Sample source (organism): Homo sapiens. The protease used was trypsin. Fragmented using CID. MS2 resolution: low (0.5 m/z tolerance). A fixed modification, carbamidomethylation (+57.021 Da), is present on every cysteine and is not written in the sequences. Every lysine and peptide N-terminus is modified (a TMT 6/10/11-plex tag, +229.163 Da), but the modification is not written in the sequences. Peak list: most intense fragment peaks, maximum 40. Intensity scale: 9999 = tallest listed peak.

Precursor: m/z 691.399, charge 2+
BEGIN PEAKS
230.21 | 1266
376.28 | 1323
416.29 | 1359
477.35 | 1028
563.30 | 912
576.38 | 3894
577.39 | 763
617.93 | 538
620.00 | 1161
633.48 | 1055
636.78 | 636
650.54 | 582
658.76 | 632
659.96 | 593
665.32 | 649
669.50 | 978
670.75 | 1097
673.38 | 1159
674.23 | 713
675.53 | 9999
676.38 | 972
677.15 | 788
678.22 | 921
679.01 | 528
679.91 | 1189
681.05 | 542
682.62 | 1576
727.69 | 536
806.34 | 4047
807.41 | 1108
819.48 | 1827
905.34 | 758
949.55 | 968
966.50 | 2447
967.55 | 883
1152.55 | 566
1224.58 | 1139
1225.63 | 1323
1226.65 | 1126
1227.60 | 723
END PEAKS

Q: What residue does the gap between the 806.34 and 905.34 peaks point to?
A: The separation is 99.00, consistent with valine (V) at residue mass 99.07.

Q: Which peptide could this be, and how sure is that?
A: DAM[Oxidation]RSVTK, 0.90

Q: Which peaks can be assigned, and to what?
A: 376.28: y1, 416.29: b2, 477.35: y2, 563.30: b3, 576.38: y3, 577.39: y3 13C, 682.62: parent-18^2, 806.34: b5, 807.41: b5 13C, 819.48: y5, 905.34: b6, 949.55: y6-17, 966.50: y6, 967.55: y6 13C

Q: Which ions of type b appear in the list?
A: b2, b3, b5 and b6.

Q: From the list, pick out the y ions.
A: y1, y2, y3, y5 and y6.

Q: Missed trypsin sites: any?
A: The number of missed sites is 1: after R4.